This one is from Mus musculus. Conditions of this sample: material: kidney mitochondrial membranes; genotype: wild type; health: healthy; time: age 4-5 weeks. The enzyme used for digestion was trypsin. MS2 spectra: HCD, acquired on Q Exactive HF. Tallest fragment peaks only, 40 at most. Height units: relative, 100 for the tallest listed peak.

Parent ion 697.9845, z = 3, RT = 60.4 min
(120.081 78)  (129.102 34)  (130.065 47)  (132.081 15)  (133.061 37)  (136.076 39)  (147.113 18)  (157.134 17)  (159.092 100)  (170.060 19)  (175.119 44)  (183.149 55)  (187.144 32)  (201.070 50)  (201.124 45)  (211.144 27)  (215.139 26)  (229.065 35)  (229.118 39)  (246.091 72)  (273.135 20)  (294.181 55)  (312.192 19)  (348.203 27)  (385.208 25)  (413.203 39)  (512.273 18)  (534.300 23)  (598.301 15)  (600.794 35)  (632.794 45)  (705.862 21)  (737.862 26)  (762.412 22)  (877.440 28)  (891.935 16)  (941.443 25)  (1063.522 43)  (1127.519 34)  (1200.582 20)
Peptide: MNWGEPIHWDLDM[Oxidation]YIR, 0.90
Formula: C95H134N24O26S2
Calculated mass: 2090.9343 Da
Bond coverage: 7 of 15
Measured neutral mass: 2090.932 Da
Residues the ladder does not order: M1-N2, W3-E5, P6-I7, D10-D12, M13-I15
Annotation:
(120.081 78)[unassigned]  (129.102 34)[unassigned]  (130.065 47)[unassigned]  (132.081 15)[unassigned]  (133.061 37)[unassigned]  (136.076 39)[immonium Y]  (147.113 18)[unassigned]  (157.134 17)[unassigned]  (159.092 100)[immonium W]  (170.060 19)[unassigned]  (175.119 44)[y1]  (183.149 55)[unassigned]  (187.144 32)[unassigned]  (201.070 50)[unassigned]  (201.124 45)[unassigned]  (211.144 27)[unassigned]  (215.139 26)[unassigned]  (229.065 35)[b2-NH3]  (229.118 39)[unassigned]  (246.091 72)[b2]  (273.135 20)[unassigned]  (294.181 55)[unassigned]  (312.192 19)[unassigned]  (348.203 27)[internal-PIH]  (385.208 25)[unassigned]  (413.203 39)[unassigned]  (512.273 18)[unassigned]  (534.300 23)[y4-CH4SO]  (598.301 15)[y4]  (600.794 35)[y9-CH4SO^2]  (632.794 45)[y9^2]  (705.862 21)[y11-CH4SO^2]  (737.862 26)[y11^2]  (762.412 22)[y6-CH4SO]  (877.440 28)[y7-CH4SO]  (891.935 16)[unassigned]  (941.443 25)[y7]  (1063.522 43)[y8-CH4SO]  (1127.519 34)[y8]  (1200.582 20)[y9-CH4SO]